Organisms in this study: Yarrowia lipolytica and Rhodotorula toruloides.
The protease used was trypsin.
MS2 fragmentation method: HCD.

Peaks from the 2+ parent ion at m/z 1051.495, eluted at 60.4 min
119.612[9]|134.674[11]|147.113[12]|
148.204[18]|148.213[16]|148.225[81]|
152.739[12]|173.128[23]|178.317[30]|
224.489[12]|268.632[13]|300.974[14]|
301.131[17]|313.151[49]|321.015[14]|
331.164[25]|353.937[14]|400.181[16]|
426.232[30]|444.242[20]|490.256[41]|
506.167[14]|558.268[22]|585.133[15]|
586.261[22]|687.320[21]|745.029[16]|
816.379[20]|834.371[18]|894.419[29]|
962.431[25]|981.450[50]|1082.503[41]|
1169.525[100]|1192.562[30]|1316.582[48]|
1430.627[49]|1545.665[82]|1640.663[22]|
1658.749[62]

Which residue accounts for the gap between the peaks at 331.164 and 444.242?
That is a gap of 113.078, so it matches leucine or isoleucine (L/I) (residue mass 113.084).

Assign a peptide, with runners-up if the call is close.
1) TASAILDNFSTSSTTDSVER (0.99)

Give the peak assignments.
490.256 = y4+, 894.419 = y8+, 981.450 = y9+, 1082.503 = y10+, 1169.525 = y11+, 1316.582 = y12+, 1430.627 = y13+, 1545.665 = y14+, 1658.749 = y15+, 331.164 = b4+, 444.242 = b5+, 313.151 = b4-H2O+, 426.232 = b5-H2O+

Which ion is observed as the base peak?
You are looking at y11+ at m/z 1169.525, which corresponds to the last 11 residues (STSSTTDSVER), charge 1+.